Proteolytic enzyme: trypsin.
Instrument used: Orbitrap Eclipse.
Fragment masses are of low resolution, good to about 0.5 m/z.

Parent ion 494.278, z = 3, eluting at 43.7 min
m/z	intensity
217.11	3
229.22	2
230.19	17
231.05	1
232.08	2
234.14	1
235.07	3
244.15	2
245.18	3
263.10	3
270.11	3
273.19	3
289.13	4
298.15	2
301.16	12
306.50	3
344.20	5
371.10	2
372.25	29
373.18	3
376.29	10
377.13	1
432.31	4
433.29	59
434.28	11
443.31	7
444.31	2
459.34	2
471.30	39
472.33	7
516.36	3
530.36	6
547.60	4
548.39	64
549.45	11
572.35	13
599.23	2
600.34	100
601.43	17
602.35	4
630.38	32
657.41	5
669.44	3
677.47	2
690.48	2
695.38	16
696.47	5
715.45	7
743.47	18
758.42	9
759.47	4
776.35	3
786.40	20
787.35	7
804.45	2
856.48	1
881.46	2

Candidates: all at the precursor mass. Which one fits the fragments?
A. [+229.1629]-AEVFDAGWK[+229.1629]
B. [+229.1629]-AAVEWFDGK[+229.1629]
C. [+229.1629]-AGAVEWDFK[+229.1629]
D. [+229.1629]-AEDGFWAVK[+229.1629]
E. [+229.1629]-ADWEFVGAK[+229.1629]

[+229.1629]-AAVEWFDGK[+229.1629] (B). Count of matched b and y ions: 3 for A, 11 for B, 3 for C, 3 for D and 3 for E.

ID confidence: 98%
Fragment matches: b4 at 600.34 | y3 at 548.39 | y2 at 433.29 | b3 at 471.30 | b2 at 372.25 | b5 at 786.40 | b4 M+1 at 601.43 | y4 at 695.38 | a4 at 572.35 | b1 at 301.16 | y2 M+1 at 434.28 | y3 M+1 at 549.45 | y1 at 376.29 | a5 at 758.42 | a3 at 443.31 | b5 M+1 at 787.35 | b3 M+1 at 472.33 | y3-H2O at 530.36 | a2 at 344.20 | y4 M+1 at 696.47 | a1 at 273.19 | b2 M+1 at 373.18 | y2^2 at 217.11 | y5 at 881.46 | y1 M+1 at 377.13